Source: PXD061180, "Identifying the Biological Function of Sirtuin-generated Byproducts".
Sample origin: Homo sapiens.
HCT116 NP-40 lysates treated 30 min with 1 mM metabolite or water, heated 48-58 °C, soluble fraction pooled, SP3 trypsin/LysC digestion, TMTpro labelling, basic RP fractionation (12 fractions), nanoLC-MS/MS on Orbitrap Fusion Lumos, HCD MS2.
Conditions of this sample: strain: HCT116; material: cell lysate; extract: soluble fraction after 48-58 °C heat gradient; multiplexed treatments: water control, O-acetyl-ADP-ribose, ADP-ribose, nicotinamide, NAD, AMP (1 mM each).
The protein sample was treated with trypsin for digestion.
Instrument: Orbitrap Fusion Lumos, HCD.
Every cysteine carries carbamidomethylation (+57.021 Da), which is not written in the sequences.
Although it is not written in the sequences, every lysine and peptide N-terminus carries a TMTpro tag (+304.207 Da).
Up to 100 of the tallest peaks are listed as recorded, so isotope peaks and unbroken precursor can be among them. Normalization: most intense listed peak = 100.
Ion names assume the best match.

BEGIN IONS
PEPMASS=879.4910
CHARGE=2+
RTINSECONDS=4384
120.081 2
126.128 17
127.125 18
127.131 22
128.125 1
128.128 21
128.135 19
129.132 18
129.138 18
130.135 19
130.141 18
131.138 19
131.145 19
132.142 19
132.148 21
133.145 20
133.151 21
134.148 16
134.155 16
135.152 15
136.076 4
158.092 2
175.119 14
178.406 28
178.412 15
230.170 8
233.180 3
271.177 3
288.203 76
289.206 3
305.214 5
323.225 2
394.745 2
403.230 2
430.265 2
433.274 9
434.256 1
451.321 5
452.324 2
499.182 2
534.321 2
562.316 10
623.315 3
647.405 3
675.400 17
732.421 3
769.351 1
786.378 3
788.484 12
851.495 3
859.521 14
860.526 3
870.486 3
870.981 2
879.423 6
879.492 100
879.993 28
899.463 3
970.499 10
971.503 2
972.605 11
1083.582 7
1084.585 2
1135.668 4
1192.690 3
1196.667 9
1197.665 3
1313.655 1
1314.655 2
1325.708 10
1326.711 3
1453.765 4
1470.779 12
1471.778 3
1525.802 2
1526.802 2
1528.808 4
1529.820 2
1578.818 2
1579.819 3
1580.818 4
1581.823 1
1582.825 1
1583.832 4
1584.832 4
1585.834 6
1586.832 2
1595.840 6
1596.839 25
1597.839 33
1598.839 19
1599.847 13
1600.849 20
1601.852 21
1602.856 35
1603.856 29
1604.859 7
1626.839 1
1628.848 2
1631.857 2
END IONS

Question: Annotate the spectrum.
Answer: y1 +R (175.119), y2 +I (288.203), y3 +D (403.230), y5 +GY (623.315), y6 +Y (786.378), y7 +L (899.463), y8 +A (970.499), y9 +I (1083.582), y10 +L (1196.667), y11 +E (1325.708), b1 +Q (433.274), b2 +E (562.316), b3 +L (675.400), b4 +I (788.484), b5 +A (859.521), b6 +L (972.605), b7 +Y (1135.668), b8 +G (1192.690), b10 +YD (1470.779), y1-NH3 (158.092), y2-NH3 (271.177), y6-NH3 (769.351), b10-NH3 (1453.765), a2 (534.321), a3 (647.405), p-H2O++ (870.486), p++ (879.492), YGYD internal (499.182), immonium Y (136.076), intact tag (305.214), reporter (126.128), reporter (127.125), reporter (127.131), reporter (128.125), reporter (128.128), reporter (128.135), reporter (129.132), reporter (129.138), reporter (130.135), reporter (130.141), reporter (131.138), reporter (131.145), reporter (132.142), reporter (132.148), reporter (133.145), reporter (133.151), reporter (134.148), reporter (134.155), reporter (135.152), y2 iso1 (289.206), b5 iso1 (860.526), p-H2O++ iso1 (870.981), p++ iso1 (879.993), y8 iso1 (971.503), y9 iso1 (1084.585), y10 iso1 (1197.665), y11 iso1 (1326.711), b10 iso1 (1471.778)

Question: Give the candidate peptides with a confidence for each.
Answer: QELIALYGYDIR, 0.99

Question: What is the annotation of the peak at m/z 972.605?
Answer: You are looking at b6 at m/z 972.605, which corresponds to the first 6 residues (QELIAL), charge 1+.

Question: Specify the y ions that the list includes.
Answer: y1, y2, y3, y5, y6, y7, y8, y9, y10 and y11.

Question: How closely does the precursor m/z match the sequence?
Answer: Using the theoretical m/z of 879.4915, one obtains an error of -0.6 ppm.